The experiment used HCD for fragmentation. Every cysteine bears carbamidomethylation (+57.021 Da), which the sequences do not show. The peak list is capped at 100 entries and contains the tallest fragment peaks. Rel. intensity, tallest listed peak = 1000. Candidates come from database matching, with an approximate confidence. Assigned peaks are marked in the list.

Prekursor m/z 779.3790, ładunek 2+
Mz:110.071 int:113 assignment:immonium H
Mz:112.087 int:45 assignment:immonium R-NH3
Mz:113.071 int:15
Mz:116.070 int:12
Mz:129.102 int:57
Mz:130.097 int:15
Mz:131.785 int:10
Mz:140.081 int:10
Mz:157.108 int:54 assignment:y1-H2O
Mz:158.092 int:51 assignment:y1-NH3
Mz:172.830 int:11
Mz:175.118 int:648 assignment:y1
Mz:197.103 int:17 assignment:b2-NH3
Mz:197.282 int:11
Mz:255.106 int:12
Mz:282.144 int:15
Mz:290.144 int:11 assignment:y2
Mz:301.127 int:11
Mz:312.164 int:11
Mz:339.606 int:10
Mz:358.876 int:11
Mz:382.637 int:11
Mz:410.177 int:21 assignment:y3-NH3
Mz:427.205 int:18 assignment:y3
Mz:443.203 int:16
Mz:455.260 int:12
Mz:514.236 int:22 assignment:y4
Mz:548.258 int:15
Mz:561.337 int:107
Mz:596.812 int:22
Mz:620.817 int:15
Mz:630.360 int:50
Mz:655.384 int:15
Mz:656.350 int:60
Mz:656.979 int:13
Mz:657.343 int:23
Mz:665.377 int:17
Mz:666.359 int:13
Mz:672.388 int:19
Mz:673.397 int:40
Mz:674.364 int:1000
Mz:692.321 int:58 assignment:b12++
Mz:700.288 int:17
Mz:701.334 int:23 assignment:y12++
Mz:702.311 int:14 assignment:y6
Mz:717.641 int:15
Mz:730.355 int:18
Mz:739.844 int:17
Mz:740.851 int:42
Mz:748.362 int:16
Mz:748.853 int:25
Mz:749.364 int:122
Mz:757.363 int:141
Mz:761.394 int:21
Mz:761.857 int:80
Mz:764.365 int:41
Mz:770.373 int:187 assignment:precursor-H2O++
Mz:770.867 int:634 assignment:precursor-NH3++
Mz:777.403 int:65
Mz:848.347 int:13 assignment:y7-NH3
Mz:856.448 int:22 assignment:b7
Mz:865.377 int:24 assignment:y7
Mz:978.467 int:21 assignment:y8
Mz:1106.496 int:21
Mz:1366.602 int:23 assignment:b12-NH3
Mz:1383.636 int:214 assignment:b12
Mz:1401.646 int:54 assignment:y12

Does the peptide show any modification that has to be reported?
Modifications to report: none.

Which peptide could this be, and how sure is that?
RGTHQLYSTSHDR - 99%

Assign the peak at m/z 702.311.
m/z 702.311 is due to y6, that is, the last 6 residues (STSHDR), charge 1+.

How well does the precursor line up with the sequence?
Taking 779.3795 as the calculated m/z, the error equals -0.6 ppm.